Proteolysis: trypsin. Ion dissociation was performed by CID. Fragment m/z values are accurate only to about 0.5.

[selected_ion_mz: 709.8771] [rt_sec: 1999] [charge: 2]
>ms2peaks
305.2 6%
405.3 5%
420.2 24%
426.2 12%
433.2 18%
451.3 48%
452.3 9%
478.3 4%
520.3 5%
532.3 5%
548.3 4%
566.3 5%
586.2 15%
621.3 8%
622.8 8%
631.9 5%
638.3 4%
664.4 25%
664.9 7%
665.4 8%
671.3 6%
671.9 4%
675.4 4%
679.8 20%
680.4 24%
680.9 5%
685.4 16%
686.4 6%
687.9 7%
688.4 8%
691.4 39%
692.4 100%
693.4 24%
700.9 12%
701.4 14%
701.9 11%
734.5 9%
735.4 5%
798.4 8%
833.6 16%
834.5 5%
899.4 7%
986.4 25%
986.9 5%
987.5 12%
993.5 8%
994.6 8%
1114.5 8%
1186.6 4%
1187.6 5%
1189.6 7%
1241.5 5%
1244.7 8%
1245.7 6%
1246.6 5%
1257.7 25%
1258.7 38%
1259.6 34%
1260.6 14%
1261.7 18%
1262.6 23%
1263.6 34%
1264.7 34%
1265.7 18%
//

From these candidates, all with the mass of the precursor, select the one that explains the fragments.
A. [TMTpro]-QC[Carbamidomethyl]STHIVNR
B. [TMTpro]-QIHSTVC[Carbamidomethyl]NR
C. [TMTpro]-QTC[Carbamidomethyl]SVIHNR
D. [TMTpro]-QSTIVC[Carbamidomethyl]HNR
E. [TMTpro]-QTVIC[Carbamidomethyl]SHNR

Best fit: D
For the b and y ions, the match counts are 7 for A, 6 for B, 8 for C, 15 for D and 7 for E.

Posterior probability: 99%
Peak identities: a1 (405.3), y3 (426.2), b1 (433.2), b2 (520.3), y4 (586.2), b3 (621.3), b8++ (622.8), y5 (685.4), y5 iso1 (686.4), precursor-H2O++ (700.9), b4 (734.5), b4 iso1 (735.4), y6 (798.4), b5 (833.6), b5 iso1 (834.5), y7 (899.4), y8 (986.4), b6 (993.5), b8 (1244.7), b8 iso1 (1245.7)